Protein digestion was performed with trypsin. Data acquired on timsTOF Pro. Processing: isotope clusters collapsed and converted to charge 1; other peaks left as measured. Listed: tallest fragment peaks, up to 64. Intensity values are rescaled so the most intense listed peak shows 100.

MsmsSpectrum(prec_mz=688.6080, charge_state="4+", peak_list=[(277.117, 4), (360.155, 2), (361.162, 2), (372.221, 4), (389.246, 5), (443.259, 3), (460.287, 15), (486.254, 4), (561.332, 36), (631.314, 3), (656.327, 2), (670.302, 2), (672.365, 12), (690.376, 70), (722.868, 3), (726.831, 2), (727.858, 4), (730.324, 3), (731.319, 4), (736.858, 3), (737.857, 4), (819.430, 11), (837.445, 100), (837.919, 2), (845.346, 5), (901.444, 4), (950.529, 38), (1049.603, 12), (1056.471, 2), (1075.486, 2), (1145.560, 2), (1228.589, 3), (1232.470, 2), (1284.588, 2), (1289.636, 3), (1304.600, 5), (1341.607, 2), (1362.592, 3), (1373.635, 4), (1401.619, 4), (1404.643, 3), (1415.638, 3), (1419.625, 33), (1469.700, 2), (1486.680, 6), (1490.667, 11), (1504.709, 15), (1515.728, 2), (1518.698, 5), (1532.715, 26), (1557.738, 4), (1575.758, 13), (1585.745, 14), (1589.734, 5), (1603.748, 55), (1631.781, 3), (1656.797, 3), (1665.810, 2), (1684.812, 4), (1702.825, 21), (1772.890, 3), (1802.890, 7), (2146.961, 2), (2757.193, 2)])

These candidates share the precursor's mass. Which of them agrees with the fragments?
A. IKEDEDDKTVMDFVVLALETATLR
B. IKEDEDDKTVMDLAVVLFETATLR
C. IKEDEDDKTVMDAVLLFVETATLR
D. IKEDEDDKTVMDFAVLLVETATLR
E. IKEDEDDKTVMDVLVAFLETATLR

The answer is IKEDEDDKTVMDLAVVLFETATLR, option B. b and y ions with a match: 9 for A, 16 for B, 13 for C, 9 for D and 13 for E.

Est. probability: 0.99
Ions assigned:
y3 389.246
y4 460.287
y5 561.332
y6 690.376
y7 837.445
y8 950.529
y9 1049.603
b4 486.254
b6 730.324
b7 845.346
b11 1304.600
b12 1419.625
b13 1532.715
b14 1603.748
b15 1702.825
b16 2+ 901.444
y3-NH3 372.221
y4-NH3 443.259
y6-H2O 672.365
y7-H2O 819.430
b12-H2O 1401.619
b14-H2O 1585.745
b15-H2O 1684.812
a13 1504.709
a14 1575.758
internal FE 277.117